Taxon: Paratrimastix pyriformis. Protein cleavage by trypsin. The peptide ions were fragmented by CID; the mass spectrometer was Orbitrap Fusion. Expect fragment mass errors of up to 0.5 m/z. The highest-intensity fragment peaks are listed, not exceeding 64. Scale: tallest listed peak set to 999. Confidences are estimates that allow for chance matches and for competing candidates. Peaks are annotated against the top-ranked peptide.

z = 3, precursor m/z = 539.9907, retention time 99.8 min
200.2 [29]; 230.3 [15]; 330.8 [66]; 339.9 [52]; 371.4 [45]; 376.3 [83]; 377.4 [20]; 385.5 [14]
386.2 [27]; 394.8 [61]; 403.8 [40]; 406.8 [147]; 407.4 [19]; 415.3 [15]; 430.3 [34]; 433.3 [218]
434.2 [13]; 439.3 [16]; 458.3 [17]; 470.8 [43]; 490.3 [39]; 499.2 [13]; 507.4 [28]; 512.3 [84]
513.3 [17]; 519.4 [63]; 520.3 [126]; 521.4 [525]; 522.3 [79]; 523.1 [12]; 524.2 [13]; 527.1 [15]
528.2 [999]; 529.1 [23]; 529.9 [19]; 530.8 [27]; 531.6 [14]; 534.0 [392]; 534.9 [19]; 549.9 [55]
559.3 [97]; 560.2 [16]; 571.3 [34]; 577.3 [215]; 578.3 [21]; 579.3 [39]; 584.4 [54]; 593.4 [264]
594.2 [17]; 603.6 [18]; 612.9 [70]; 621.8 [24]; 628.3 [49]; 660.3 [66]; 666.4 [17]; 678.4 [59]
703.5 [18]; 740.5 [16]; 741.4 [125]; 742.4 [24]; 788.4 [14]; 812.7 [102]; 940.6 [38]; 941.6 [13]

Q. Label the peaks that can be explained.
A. y1+ = 376.3, y2+ = 433.3, y3+ = 520.3, y4+ = 577.3, y5+ = 678.4, y5++ = 339.9, y6++ = 403.8, b3+ = 571.3, b5+ = 741.4, b6++ = 406.8, b7+ = 940.6, b7++ = 470.8, b8++ = 521.4, b9++ = 549.9, b10++ = 593.4, b11++ = 621.8, y4-H2O+ = 559.3, y5-H2O+ = 660.3, b8-H2O++ = 512.3, b10-H2O++ = 584.4, b11-H2O++ = 612.9, parent-H2O+++ = 534.0, y1+ M+1 = 377.4, y2+ M+1 = 434.2, y4-H2O+ M+1 = 560.2, y4+ M+1 = 578.3, b5+ M+1 = 742.4, b7+ M+1 = 941.6

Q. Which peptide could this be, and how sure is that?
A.
1. [+229.1629]-DIIGLAQTGSGK[+229.1629], probability 0.99

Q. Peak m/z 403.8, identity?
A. m/z 403.8 = y6++; the last 6 residues (QTGSGK), charge 2+.

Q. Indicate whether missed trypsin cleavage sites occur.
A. None.

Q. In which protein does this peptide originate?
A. ATP-dependent rRNA helicase RRP3 (PAPYR_2533, A0ABQ8URX5), residues 65 to 76.